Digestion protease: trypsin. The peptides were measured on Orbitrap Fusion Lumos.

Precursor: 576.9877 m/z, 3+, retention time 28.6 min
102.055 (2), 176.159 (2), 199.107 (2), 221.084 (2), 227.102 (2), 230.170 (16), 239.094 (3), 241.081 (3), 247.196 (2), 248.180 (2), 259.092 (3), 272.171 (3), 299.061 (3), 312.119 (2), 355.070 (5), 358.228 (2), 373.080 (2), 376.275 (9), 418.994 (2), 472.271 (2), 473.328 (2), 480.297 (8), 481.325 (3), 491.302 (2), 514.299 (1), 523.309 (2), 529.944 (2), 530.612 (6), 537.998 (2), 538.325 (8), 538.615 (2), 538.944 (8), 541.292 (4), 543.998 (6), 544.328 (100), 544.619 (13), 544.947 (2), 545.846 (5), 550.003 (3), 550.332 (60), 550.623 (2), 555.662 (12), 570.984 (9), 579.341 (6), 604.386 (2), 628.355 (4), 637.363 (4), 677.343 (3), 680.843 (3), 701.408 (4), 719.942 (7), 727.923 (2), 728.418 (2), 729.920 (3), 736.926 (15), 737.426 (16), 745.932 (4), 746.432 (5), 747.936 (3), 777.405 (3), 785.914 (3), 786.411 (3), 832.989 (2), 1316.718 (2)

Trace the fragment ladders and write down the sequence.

For precursor m/z 576.9877 and charge 3+: neutral mass 1727.941 Da.

y ladder, starting at 19.018 for water plus a proton, read from the C-terminus:
y1 376.275: +357.257 = K(+229.16)
y2 491.302: +115.027 = D
y3 604.386: +113.084 = L/I
Between the last y ion and the whole peptide (MH+): 1124.56 = a gap that this step does not resolve

b fragments, read from the N-terminus, starting with one proton (1.007):
b1 358.228: +357.221 = Q with the terminal +229.16
b2 472.271: +114.043 = N

Across the two ladders, b 472.271 to the complement of y 604.386: 653.30 = a gap that this step does not resolve

Combined: [+229.1629]-QN[653.30 Da]LDK[+229.1629]. These steps give only the mass of each gap. Mass does not tell L from I, so L stands for either.

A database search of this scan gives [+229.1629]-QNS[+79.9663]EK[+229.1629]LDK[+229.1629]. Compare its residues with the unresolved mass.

653.30 = S[+79.9663]EK[+229.1629] (calculated 653.299)
Total: 1727.943 Da calculated, 1727.941 Da from the precursor.

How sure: 99%
Marked peaks:
376.28,y1
491.30,y2
604.39,y3
481.33,y4++
545.85,y5++
358.23,b1
472.27,b2
677.34,b7++
541.29,b3-H3PO4
514.30,b5-H3PO4++
628.36,b7-H3PO4++
544.33,precursor-H3PO4+++
570.98,precursor-H2O+++
102.06,immonium E
230.17,cleaved tag